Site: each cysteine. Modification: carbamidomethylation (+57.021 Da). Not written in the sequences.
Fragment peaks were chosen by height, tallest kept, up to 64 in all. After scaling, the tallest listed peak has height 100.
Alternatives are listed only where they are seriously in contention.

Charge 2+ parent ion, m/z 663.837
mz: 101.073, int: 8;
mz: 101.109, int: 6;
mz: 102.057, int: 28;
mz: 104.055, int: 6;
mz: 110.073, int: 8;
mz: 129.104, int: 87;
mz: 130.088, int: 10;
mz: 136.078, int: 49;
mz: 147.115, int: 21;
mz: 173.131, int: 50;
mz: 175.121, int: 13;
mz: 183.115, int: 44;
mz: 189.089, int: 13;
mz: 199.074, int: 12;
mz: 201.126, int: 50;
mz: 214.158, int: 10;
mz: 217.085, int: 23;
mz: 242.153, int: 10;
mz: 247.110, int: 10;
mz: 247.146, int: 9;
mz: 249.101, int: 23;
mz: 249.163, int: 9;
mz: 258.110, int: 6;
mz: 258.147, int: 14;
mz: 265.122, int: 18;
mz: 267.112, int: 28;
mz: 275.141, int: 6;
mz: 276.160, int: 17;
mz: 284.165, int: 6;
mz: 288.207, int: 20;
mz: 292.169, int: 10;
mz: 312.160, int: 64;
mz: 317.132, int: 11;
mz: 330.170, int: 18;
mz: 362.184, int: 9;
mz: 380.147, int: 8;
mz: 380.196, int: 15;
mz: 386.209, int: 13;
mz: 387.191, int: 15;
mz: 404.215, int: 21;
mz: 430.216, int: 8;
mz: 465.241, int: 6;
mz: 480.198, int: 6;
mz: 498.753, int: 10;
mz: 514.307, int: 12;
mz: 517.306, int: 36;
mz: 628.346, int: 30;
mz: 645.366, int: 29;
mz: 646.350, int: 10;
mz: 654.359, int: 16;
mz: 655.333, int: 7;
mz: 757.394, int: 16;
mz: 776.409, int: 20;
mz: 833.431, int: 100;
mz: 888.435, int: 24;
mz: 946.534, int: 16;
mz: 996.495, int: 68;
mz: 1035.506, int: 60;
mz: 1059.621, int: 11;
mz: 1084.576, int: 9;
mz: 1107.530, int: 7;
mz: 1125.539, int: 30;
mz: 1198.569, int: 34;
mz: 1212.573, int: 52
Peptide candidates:
- KYFMENPELR: 0.99
Mods: none
Chemical formula: C60H91N15O17S
Calculated monoisotopic mass: 1325.6438 Da
Explained intensity: 22%
Bonds covered: 8 of 9
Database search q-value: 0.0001
Protein match: Protein RecA (recA, A0AAW9K4X1)
Protein positions: 306-315
Assigned peaks:
mz,ion
175.121,y(1)
288.207,y(2)
514.307,y(4)
628.346,y(5)
757.394,y(6)
888.435,y(7)
1035.506,y(8)
1198.569,y(9)
292.169,b(2)
275.141,b(2)-NH3
101.109,a(1)
102.057,immonium E
104.055,immonium M
136.078,immonium Y
Apparently also in the isolation window: ISEYGMQLQEK, 2+, precursor 663.33. Ions: y(1) 147.115, b(2) 201.126, y(2) 276.160, b(3) 330.170, y(4) 517.306, y(5) 645.366, y(6) 776.409, y(7) 833.431, y(8) 996.495, y(9) 1125.539, y(10) 1212.573

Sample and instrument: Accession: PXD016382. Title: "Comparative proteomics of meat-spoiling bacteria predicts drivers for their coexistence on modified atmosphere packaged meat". Experimental condition: material: bacterial cells; medium: meat simulation medium; time: exponential growth phase. The protease here was trypsin. For these measurements the instrument was Q Exactive HF-X and fragmentation was done by HCD.